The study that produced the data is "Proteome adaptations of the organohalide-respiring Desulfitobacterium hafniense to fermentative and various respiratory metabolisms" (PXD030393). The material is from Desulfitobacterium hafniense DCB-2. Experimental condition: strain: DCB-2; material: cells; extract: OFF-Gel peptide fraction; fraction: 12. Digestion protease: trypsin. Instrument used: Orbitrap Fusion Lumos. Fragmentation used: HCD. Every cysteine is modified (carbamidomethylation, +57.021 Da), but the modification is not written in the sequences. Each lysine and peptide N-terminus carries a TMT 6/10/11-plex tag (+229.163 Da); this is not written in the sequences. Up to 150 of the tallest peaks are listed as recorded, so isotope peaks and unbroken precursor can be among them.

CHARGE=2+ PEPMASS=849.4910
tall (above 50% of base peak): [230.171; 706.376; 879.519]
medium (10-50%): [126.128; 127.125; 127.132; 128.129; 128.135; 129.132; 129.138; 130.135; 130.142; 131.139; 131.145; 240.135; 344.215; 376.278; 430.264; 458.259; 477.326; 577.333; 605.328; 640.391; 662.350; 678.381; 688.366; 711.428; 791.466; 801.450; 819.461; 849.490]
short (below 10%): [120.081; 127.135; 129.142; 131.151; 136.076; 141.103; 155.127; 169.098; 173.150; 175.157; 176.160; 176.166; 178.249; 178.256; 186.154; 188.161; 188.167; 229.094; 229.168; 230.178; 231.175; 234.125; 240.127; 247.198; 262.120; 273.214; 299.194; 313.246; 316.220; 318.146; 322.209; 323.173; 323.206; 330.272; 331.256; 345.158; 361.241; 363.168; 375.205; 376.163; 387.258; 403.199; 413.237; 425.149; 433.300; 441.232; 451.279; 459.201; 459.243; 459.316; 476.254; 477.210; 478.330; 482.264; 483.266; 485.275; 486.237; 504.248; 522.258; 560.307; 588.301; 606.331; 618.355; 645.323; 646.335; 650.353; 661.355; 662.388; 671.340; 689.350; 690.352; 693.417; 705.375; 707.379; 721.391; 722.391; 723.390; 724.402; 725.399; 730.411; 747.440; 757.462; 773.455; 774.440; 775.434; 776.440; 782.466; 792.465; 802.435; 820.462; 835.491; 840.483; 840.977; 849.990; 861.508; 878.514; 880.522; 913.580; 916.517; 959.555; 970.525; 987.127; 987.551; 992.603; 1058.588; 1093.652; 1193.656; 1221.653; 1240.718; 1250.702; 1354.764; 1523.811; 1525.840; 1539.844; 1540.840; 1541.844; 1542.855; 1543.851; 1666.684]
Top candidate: NNFTIPAAYTK - almost certain, 99%
PTMs: only the fixed ones
Formula: C73[13C]8H126N16[15N]2O21
Calculated monoisotopic mass: 1696.9554 Da
Intensity explained: 86%
Cleavages seen: 10 of 10
Protein's organism: Desulfitobacterium hafniense
Fragment ions: y6+ at 879.519 | b4+ at 706.376 | whole tag at 230.171 | reporter ion at 129.132 | b3+ at 605.328 | reporter ion at 128.129 | reporter ion at 131.145 | reporter ion at 129.138 | reporter ion at 128.135 | reporter ion at 127.125 | b5+ at 819.461 | reporter ion at 127.132 | b2+ at 458.259 | reporter ion at 126.128 | a3+ at 577.333 | y2+ at 477.326 | y1+ at 376.278 | b1+ at 344.215 | a4+ at 678.381 | b4-H2O+ at 688.366 | reporter ion at 130.142 | a5+ at 791.466 | y3+ at 640.391 | reporter ion at 131.139 | reporter ion at 130.135 | precursor++ at 849.490 | y4+ at 711.428 | a2+ at 430.264 | internal-PAA at 240.135 | b5-H2O+ at 801.450 | a1+ at 316.220 | y7+ at 992.603 | y5+ at 782.466 | b4-NH3+ at 689.350 | b7+ at 987.551 | y8+ at 1093.652 | internal-PA at 169.098 | b8+ at 1058.588 | y6+ isotope at 880.522 | y6-H2O+ at 861.508 | b4+ isotope at 707.379 | b5-NH3+ at 802.435 | precursor-NH3++ at 840.977 | internal-NF at 262.120 | internal-PAAY at 403.199 | a7+ at 959.555 | Imm-Y at 136.076 | y9+ at 1240.718 | internal-NFT-H2O at 345.158 | internal-PA-CO at 141.103 | y10+ at 1354.764 | internal-NF-CO at 234.125 | precursor++ isotope at 849.990 | b2-NH3+ at 441.232 | reporter ion at 127.135 | b9+ at 1221.653 | internal-NFT at 363.168 | b5+ isotope at 820.462 | Imm-F at 120.081 | b7-NH3+ at 970.525 | b6+ at 916.517 | y2-H2O+ at 459.316 | b3+ isotope at 606.331 | reporter ion at 129.142 | a5+ isotope at 792.465 | precursor-H2O++ at 840.483 | a9+ at 1193.656 | internal-PAAYT at 504.248 | y4-H2O+ at 693.417 | b3-NH3+ at 588.301 | reporter ion at 131.151 | y2+ isotope at 478.330 | whole tag isotope at 231.175 | internal-NFTI at 476.254 | b4-NH3+ isotope at 690.352